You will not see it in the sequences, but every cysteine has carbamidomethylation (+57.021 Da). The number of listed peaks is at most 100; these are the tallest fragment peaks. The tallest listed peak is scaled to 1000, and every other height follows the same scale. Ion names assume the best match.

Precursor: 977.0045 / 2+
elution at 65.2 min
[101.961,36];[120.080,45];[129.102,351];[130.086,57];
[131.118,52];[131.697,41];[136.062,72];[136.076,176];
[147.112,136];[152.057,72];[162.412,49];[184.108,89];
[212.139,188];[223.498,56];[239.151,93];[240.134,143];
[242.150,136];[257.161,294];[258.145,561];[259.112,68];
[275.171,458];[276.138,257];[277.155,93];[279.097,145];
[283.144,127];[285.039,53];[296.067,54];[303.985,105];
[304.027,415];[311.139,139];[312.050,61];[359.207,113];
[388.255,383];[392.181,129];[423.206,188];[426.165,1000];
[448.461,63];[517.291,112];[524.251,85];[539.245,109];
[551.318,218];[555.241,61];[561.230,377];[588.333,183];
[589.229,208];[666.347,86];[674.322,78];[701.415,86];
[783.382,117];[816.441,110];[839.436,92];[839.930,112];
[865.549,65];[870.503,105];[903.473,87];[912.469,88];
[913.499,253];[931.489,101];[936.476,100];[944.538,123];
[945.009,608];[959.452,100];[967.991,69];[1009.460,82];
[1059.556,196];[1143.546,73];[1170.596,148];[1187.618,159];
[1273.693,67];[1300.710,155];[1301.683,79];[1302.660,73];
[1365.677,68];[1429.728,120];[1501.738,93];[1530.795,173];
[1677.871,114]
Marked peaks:
m/z 120.080: imm F
m/z 129.102: y1-H2O
m/z 130.086: y1-NH3
m/z 147.112: y1
m/z 212.139: b2-CH4SO
m/z 257.161: y2-H2O
m/z 258.145: y2-NH3
m/z 259.112: b2-NH3
m/z 275.171: y2
m/z 276.138: b2
m/z 359.207: b3-CH4SO
m/z 388.255: y3
m/z 423.206: b3
m/z 517.291: y4
m/z 524.251: b4
m/z 588.333: y5
m/z 674.322: b11-H2O(2+)
m/z 701.415: y6
m/z 783.382: b13(2+)
m/z 816.441: y7
m/z 839.436: y14(2+)
m/z 839.930: b14(2+)
m/z 903.473: y15(2+)
m/z 944.538: y8
m/z 967.991: prec-H2O(2+)
m/z 1009.460: b8
m/z 1059.556: y9
m/z 1170.596: y10-NH3
m/z 1187.618: y10
m/z 1300.710: y11
m/z 1365.677: b11
m/z 1429.728: y12
m/z 1501.738: b13-CH4SO
m/z 1530.795: y13
m/z 1677.871: y14
Leading candidate: M(+15.99)KFTELQDKDIAELQK (99%)
Molecular formula: C85H141N21O29S
Theoretical neutral mass: 1951.9925 Da
Taxon: Helicobacter cinaedi
Residues whose order the peaks leave open: none

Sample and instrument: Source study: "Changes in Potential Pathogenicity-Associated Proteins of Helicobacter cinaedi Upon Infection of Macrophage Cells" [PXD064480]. Sample organism: Helicobacter cinaedi CCUG 18818 = ATCC BAA-847. Sample conditions: strain: ATCC BAA-847. Proteolysis: trypsin. Instrument of acquisition: Q Exactive HF.